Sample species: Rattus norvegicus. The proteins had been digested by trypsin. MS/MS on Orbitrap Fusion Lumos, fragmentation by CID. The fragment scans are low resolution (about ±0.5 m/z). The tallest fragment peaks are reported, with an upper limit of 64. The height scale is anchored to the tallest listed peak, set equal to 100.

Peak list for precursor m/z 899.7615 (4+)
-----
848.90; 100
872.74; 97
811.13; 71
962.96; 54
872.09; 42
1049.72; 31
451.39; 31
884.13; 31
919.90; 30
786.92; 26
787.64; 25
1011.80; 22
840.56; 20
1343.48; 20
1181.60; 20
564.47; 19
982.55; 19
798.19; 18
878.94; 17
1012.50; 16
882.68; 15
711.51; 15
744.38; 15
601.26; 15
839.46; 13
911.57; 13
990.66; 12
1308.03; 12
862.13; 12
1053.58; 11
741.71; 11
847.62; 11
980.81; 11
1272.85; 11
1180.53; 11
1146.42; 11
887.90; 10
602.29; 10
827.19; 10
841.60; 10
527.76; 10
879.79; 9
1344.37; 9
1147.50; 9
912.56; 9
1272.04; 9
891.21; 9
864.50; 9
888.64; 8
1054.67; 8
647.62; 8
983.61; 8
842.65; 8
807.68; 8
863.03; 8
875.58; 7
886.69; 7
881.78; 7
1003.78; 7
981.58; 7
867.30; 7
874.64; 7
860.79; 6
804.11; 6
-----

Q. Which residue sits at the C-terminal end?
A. K = lysine.

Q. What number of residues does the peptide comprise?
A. Number of residues: 26.

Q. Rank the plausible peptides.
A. (+304.21)-SK(+304.21)DDQVTVIGAGVTLHEALAAAEM(+15.99)LK(+304.21)
Assignment confidence: 0.99
Alternative assignments: none found

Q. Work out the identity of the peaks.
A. 811.13 = b18+++ | 962.96 = b23+++ | 451.39 = y1 | 840.56 = y4 | 1343.48 = b21++ | 564.47 = y2 | 982.55 = y6 | 798.19 = b9++ | 711.51 = y3 | 911.57 = y5 | 990.66 = b14++ | 1308.03 = b20++ | 862.13 = b11++ | 1053.58 = y7 | 741.71 = b8++ | 1180.53 = b17++ | 841.60 = y4 isotope | 912.56 = y5 isotope | 1272.04 = y22++ or b19++ | 983.61 = y6 isotope | 807.68 = b2-NH3 | 886.69 = y23+++

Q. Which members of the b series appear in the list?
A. b8, b9, b11, b14, b17, b18, b20, b21 and b23.